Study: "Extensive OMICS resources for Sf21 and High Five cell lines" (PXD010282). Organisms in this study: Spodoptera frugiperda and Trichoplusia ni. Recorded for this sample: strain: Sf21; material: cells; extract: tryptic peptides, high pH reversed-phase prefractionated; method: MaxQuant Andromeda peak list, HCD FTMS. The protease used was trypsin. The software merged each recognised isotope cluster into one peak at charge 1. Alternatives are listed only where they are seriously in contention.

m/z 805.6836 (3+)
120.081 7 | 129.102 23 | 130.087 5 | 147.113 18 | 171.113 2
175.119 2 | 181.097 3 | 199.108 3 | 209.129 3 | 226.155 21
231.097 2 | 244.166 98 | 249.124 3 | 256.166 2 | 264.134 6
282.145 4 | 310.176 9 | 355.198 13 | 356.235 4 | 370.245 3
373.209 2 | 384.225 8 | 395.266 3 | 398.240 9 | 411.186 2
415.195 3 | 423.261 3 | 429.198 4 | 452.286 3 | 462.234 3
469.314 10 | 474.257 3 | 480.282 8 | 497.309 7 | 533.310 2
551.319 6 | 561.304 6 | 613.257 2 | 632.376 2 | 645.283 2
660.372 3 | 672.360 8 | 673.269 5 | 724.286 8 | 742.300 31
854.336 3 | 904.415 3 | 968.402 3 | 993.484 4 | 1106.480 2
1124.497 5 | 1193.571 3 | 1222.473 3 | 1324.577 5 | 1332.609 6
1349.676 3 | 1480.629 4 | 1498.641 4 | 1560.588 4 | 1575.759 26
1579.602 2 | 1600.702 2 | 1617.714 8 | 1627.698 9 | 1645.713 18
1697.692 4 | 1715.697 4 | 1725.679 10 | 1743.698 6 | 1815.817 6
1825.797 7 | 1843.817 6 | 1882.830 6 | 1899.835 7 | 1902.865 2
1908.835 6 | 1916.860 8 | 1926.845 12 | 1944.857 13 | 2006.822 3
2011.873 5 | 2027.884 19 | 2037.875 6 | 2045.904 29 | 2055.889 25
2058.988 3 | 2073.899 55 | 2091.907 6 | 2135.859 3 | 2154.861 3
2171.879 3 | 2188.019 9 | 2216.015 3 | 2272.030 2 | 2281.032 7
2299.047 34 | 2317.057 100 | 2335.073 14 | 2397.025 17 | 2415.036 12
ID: EEREES[Phospho]PERAESSFPTTEPK (confidence 98%)
Modifications: phosphorylation on S6
Calculated mass: 2414.0275 Da
Matched intensity: 47%
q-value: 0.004
Measured neutral mass: 2414.029 Da
Residues the ladder does not order: E1-R3, E4-S6, P7-E8, A10-E11, S12-F14, P15-T16
Interpreted peaks:
m/z 120.08: F immonium
m/z 129.10: y1-H2O
m/z 130.09: y1-NH3
m/z 147.11: y1
m/z 171.11: PT-CO internal
m/z 181.10: PT-H2O internal
m/z 199.11: PT internal
m/z 226.16: y2-H2O
m/z 231.10: a2
m/z 244.17: y2
m/z 355.20: y3-H2O
m/z 373.21: y3
m/z 415.20: b3
m/z 429.20: PTTE internal
m/z 474.26: y4
m/z 672.36: y6
m/z 742.30: b6-H3PO4
m/z 968.40: b8-H3PO4
m/z 993.48: y9
m/z 1124.50: b9-H3PO4
m/z 1193.57: y11
m/z 1222.47: b9
m/z 1324.58: b11-H3PO4
m/z 1349.68: y12
m/z 1498.64: b13-H3PO4
m/z 1575.76: y14
m/z 1579.60: b13-NH3
m/z 1645.71: b14-H3PO4
m/z 1715.70: a14
m/z 1725.68: b14-H2O
m/z 1743.70: b14
m/z 1843.82: b16-H3PO4
m/z 1902.87: y17-H3PO4
m/z 1944.86: b17-H3PO4
m/z 2058.99: y18-H3PO4
m/z 2073.90: b18-H3PO4
m/z 2154.86: b18-NH3
m/z 2171.88: b18
m/z 2188.02: y19-H3PO4
m/z 2415.04: parent